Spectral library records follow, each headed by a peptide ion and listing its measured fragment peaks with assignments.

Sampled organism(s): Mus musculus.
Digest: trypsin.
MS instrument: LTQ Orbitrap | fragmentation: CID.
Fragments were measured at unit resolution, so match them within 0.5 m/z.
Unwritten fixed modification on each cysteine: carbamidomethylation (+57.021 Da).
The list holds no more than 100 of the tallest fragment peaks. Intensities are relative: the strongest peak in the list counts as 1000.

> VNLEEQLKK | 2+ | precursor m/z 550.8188
175.05[83];197.15[77] [b2-NH3];214.19[231] [b2];292.23[110];322.26[75];327.26[120] [b3];
331.27[153];332.33[96];359.42[79];368.93[80];397.27[59];405.37[64];
418.33[68];420.32[56];421.55[74];422.59[58];428.13[60];435.44[100];
436.33[597];439.38[83];444.49[448] [y7 2+];445.38[75];451.52[78];456.37[62] [b4];
457.47[80];476.01[101];481.27[96];484.39[172];485.51[136];486.31[64];
487.35[62];488.45[63];491.51[265];492.57[175];493.34[63];494.92[118];
497.53[156];498.51[238];501.48[946] [y8 2+];502.37[162];506.49[146];507.46[123];
511.52[59];515.23[105];516.35[218] [y4];517.33[61] [y4 isotope];518.63[123];519.63[60];
522.22[108];523.19[140];524.05[72];525.06[74];529.23[101];530.18[59];
530.98[68];532.28[451];533.41[672];534.34[987];535.32[109];536.82[80];
538.03[141];538.69[69];539.61[149];541.04[452];542.14[1000] [precursor-H2O 2+];542.92[636];
638.43[69];641.62[72];645.40[313] [y5];646.46[88] [y5 isotope];666.88[69];669.72[70];
690.45[68];695.10[69];698.44[225];726.89[60];727.73[54];756.55[62] [y6-H2O];
760.48[54];767.42[60];774.47[556] [y6];775.50[354] [y6 isotope];776.55[63];803.51[64];
809.51[135] [b7-NH3];811.58[231];826.51[169] [b7];827.55[170];860.62[62];870.62[56] [y7-NH3];
887.57[828] [y7];888.58[423] [y7 isotope];889.61[130];891.48[54];954.58[59] [b8];955.52[64];
972.61[55];1001.73[88] [y8];1002.70[82];1013.54[110]
Estimated confidence: 99%

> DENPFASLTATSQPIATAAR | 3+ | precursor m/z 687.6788
334.26[113];350.37[61];489.44[82] [y5];554.93[69];555.54[51];565.56[46];
574.51[42];585.70[46];594.72[65];599.66[47];600.62[110];601.26[97];
602.27[49];603.49[59];607.60[56];608.79[75];609.44[41];611.76[91];
612.59[44];631.19[38];632.30[39];634.07[37];635.34[64];641.58[48];
642.63[47];643.79[45];644.58[40];645.33[41];650.83[78];652.34[536];
653.32[56];656.24[40];657.26[86] [b6-NH3];658.12[36] [b6-NH3 isotope];660.17[125];666.12[206];
667.04[75];669.43[82];670.42[54];671.56[54];673.13[113];674.31[139] [b6];
675.40[222];676.10[315];676.87[73];678.15[92];699.57[320] [y7];700.58[74] [y7 isotope];
712.26[89];720.19[47];726.24[352];727.30[105];736.51[45];744.56[48];
746.63[35];761.59[55];764.52[77];779.22[53];781.40[55];782.37[103];
783.07[41];784.15[40];790.31[225];791.27[61];796.34[41];797.44[39];
802.38[39];820.72[40];824.80[48];825.55[63];827.57[92] [y8];841.86[45];
843.13[99] [y17-H2O 2+];844.00[41];844.74[51];846.37[38];847.30[40];852.34[156] [y17 2+];
853.34[42];854.87[110];863.90[1000] [b17-H2O 2+];864.77[374];865.66[58];874.54[64] [b8];
880.74[37];899.26[37];900.37[136];901.19[79];902.23[39];904.23[43];
909.35[52];910.52[60];913.38[218];914.38[138];925.60[108];926.25[92];
948.38[48];957.40[56];961.88[55];975.65[35]
Estimated confidence: 99%